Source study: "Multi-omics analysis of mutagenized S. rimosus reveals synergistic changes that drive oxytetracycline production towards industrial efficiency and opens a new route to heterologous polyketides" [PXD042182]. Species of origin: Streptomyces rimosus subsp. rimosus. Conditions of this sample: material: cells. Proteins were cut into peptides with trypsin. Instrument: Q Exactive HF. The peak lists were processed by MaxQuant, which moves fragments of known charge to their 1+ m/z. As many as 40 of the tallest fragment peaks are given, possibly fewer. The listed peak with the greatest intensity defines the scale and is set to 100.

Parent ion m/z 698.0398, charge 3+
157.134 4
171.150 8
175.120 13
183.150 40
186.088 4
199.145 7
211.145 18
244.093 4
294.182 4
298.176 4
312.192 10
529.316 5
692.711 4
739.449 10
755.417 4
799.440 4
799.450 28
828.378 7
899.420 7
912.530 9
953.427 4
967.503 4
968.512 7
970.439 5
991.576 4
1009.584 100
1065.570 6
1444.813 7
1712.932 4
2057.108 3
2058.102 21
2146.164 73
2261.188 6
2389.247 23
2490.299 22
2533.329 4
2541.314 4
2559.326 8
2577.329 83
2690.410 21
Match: ANEDGVELAALPITPQQVAR [strong]
Formula: C90H150N26O31
Theoretical neutral mass: 2091.0960 Da
Error: +0.7 ppm
Matched intensity: 27%
Bond coverage: 7 of 19
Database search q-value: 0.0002
Source protein: Aspartyl/glutamyl-tRNA(Asn/Gln) amidotransferase subunit B (gatB, A0ABY3YYM5)
Protein's organism: Streptomyces rimosus
Precursor neutral mass: 2091.098 Da
Residues whose order the peaks leave open: A1-N2, E3-L8, A10-L11, T14-A19
Peak assignments: y1 (175.120); y7 (799.440); y8 (912.530); y9 (1009.584); b2 (186.088); b8 (828.378); b9 (899.420); y9-H2O (991.576); b10-NH3 (953.427); internal PIT-H2O (294.182); internal PIT (312.192)